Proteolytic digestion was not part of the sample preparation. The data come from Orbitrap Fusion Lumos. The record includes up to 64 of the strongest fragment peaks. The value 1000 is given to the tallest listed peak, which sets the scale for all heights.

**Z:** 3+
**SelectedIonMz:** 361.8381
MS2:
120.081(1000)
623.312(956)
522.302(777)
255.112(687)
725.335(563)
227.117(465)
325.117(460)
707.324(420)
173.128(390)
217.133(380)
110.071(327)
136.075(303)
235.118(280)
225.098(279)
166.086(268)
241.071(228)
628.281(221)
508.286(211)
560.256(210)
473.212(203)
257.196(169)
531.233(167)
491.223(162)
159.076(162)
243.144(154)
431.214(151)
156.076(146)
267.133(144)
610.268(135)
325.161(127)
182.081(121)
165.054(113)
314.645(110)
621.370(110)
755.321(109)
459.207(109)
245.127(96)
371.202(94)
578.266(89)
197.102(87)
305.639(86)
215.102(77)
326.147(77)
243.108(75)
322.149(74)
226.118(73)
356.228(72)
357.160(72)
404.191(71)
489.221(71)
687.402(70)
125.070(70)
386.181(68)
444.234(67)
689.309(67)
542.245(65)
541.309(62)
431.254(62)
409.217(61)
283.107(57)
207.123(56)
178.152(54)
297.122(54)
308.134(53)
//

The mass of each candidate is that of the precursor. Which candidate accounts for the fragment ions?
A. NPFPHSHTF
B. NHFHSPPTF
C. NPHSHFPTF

Choose A, NPFPHSHTF. Matches (b and y ions) = 7 for A, 2 for B and 2 for C.

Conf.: secure
Ion assignments: 166.086 is y1, 267.133 is y2, 404.191 is y3, 491.223 is y4, 628.281 is y5, 314.645 is y5²⁺, 725.335 is y6, 386.181 is y3-H2O, 473.212 is y4-H2O, 610.268 is y5-H2O, 305.639 is y5-H2O²⁺, 707.324 is y6-H2O, 308.134 is SHT-H2O internal, 322.149 is PHS internal, 326.147 is SHT internal, 459.207 is PHSH internal, 560.256 is PHSHT internal, 110.071 is imm(H), 120.081 is imm(F)